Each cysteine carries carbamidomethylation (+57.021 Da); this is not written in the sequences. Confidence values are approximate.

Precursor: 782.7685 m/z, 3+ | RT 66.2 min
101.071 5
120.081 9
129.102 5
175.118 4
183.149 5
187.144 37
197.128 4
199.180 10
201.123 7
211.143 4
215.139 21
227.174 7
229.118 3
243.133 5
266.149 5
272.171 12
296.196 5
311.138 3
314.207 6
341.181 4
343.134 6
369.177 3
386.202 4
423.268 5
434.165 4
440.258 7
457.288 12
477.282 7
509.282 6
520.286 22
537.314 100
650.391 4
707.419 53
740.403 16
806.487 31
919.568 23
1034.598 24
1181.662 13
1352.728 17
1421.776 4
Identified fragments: 175.12 y1 +R, 272.17 y2 +P, 457.29 y4 +GK, 740.40 y7 +PAD, 227.17 b2 +IL, 314.21 b3 +S, 440.26 y4-NH3, 296.20 b3-H2O, 199.18 a2, 101.07 immonium Q
Peptide call: ILSLLEEQPLVEEIPADGKPR
P(correct): 90%
Mods: none; Chemical formula: C105H176N26O34; Explained intensity: 16%; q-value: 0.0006; Neutral mass: 2345.284 Da

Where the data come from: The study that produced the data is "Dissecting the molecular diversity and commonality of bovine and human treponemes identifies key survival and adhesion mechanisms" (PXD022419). Digestion protease: trypsin. Instrument | Q Exactive.